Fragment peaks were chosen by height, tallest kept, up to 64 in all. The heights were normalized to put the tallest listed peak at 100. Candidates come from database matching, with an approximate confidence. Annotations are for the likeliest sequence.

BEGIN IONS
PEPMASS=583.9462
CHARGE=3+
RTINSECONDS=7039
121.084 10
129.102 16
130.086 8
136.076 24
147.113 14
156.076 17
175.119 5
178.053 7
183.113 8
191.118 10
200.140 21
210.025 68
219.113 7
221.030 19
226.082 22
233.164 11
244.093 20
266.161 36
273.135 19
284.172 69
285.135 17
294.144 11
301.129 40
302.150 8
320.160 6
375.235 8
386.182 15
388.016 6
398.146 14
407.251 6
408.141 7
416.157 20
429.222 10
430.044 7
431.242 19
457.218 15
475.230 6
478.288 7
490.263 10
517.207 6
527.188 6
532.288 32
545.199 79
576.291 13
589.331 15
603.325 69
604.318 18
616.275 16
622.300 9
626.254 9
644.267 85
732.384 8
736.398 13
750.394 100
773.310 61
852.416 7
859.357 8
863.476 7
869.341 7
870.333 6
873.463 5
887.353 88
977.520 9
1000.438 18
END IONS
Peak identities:
* 147.113 = y1
* 284.172 = y2
* 431.242 = y3
* 532.288 = y4
* 603.325 = y5
* 750.394 = y6
* 863.476 = y7
* 977.520 = y8
* 301.129 = b2
* 416.157 = b3
* 545.199 = b4
* 644.267 = b5
* 773.310 = b6
* 887.353 = b7
* 1000.438 = b8
* 129.102 = y1-H2O
* 130.086 = y1-NH3
* 266.161 = y2-H2O
* 732.384 = y6-H2O
* 398.146 = b3-H2O
* 527.188 = b4-H2O
* 626.254 = b5-H2O
* 869.341 = b7-H2O
* 870.333 = b7-NH3
* 273.135 = a2
* 517.207 = a4
* 616.275 = a5
* 859.357 = a7
* 191.118 = internal FA-CO
* 219.113 = internal FA
* 226.082 = internal EN-H2O
* 244.093 = internal EN
* 285.135 = internal FH
* 302.150 = internal FAT-H2O
* 320.160 = internal FAT
* 386.182 = internal TFH
* 408.141 = internal YDE
* 457.218 = internal ATFH
* 136.076 = Y immonium
Rank 1: HYDEVENIFATFHK 99%
Mods: none
Precursor mass error: +0.5 ppm
Cleavages seen: 12 of 13
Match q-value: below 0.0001
Protein: Pentacotripeptide-repeat region of PRORP domain-containing protein (LtaPh_2423600, A0A640KJ81)
Protein positions: 285-298
Observed mass: 1748.817 Da
Stretches of unproven order: H1-Y2

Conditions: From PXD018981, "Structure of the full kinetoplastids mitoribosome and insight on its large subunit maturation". Species listed for the study: Leishmania tarentolae and Trypanosoma cruzi cruzi. Protease for the digest: trypsin. Tandem mass spectra were obtained on Q Exactive by means of HCD fragmentation.